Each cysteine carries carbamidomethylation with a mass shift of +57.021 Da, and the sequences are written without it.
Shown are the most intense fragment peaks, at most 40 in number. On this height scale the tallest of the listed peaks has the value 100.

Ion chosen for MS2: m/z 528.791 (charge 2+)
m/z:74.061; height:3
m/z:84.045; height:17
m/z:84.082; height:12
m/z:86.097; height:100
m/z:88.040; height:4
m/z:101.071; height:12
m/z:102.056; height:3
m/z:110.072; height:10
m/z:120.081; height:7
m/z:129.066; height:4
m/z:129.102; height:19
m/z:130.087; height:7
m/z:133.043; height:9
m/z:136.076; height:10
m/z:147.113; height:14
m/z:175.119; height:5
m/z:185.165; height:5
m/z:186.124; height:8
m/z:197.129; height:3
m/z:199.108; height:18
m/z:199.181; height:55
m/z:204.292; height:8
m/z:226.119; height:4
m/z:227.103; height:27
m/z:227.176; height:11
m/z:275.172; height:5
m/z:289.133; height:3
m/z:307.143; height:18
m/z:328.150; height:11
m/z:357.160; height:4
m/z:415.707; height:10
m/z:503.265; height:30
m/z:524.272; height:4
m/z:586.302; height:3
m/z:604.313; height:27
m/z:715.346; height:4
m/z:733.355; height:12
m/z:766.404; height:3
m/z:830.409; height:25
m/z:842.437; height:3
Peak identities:
y1	147.113
y2	307.143
y4	503.265
y5	604.313
y6	733.355
y7	830.409
y7^2	415.707
b2	227.176
y1-H2O	129.102
y1-NH3	130.087
y2-H2O	289.133
y5-H2O	586.302
y6-H2O	715.346
a2	199.181
int. PV	197.129
int. TP	199.108
int. PE	227.103
int. PET	328.150
int. PVC	357.160
int. PETPV	524.272
T immonium	74.061
E-H2O immonium	84.045
K-NH3 immonium	84.082
L/I immonium	86.097
E immonium	102.056
C(cam) immonium	133.043
Likeliest peptide: LLPETPVCK [secure]
PTMs: only the fixed ones; Chemical formula: C47H81N11O14S; Matched intensity: 84%; Bonds covered: 6 of 8; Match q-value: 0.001

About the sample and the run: Proteins were digested with trypsin. Instrument: Q Exactive.